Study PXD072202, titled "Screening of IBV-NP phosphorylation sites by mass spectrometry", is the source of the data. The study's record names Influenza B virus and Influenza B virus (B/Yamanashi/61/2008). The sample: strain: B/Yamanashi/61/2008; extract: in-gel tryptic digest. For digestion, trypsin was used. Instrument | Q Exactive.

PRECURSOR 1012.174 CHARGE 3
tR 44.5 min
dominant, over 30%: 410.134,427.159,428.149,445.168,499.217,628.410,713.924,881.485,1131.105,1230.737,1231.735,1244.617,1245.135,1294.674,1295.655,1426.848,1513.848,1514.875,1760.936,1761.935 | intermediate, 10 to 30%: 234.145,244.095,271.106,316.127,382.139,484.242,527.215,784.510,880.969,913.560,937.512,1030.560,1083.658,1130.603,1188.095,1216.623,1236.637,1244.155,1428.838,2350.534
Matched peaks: 234.145 [y(2)+ +SK]; 628.410 [y(6)+]; 784.510 [y(7)+ +R]; 913.560 [y(8)+ +E]; 1083.658 [y(10)+ +AV]; 1230.737 [y(11)+ +F]; 1426.848 [y(13)+ +PV]; 713.924 [y(13)++]; 1513.848 [y(14)+ +S]; 1760.936 [y(16)+ +SC[Carbamidomethyl]]; 880.969 [y(16)++]; 937.512 [y(17)++ +I]; 1130.603 [y(22)++]; 1188.095 [y(23)++ +D]; 1216.623 [y(24)++ +G]; 1245.135 [y(25)++ +G]; 1295.655 [y(26)++ +T]; 316.127 [b(4)+]; 445.168 [b(5)+ +E]; 1236.637 [y(25)-NH3++]; 427.159 [b(5)-H2O+]; 428.149 [b(5)-NH3+]; 244.095 [int. NE]; 1131.105 [y(22)++ 13C]; 1231.735 [y(11)+ 13C]; 1761.935 [y(16)+ 13C]
What it could be:
- SGGNETGGDGGSGQISC[Carbamidomethyl]SPVFAVERPIALSK | 0.70
- SGGNEASGDGGSGQISC[Carbamidomethyl]SPVFAVERPIALSK | 0.20
More than one peptide fits the precursor and some of the fragments.